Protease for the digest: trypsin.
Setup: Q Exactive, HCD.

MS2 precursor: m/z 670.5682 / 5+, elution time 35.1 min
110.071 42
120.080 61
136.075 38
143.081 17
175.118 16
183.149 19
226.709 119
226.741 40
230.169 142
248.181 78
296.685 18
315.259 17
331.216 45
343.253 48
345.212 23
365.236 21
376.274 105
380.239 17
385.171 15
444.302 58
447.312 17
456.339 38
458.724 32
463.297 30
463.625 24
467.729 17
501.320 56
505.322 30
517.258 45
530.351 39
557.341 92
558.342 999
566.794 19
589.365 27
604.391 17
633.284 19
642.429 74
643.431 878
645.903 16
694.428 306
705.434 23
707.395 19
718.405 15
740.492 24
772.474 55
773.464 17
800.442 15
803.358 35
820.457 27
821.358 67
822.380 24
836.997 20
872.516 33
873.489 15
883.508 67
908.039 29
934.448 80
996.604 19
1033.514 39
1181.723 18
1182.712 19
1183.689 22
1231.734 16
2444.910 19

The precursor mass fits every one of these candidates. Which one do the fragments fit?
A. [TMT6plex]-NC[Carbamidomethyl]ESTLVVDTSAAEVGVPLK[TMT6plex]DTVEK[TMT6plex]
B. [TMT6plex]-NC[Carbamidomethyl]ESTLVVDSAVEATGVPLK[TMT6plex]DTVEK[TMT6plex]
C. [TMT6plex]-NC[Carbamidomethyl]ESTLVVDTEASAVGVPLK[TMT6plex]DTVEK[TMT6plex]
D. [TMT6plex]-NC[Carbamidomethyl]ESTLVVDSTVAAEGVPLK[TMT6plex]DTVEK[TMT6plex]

[TMT6plex]-NC[Carbamidomethyl]ESTLVVDSTVAAEGVPLK[TMT6plex]DTVEK[TMT6plex], candidate D.

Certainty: confident, 99%
Explained peaks:
143.081	internal-AA
230.169	intact tag
376.274	y1
463.297	y8^3+
463.625	y8^3+ isotope
505.322	y2
558.342	y11^3+
589.365	y6^2+
604.391	y3
633.284	b3
645.903	y7^2+
694.428	y8^2+
705.434	y4
772.474	y10^2+
803.358	b5-H2O
820.457	y5
821.358	b5
836.997	y11^2+
872.516	y12^2+
908.039	y13^2+
934.448	b6
1033.514	b7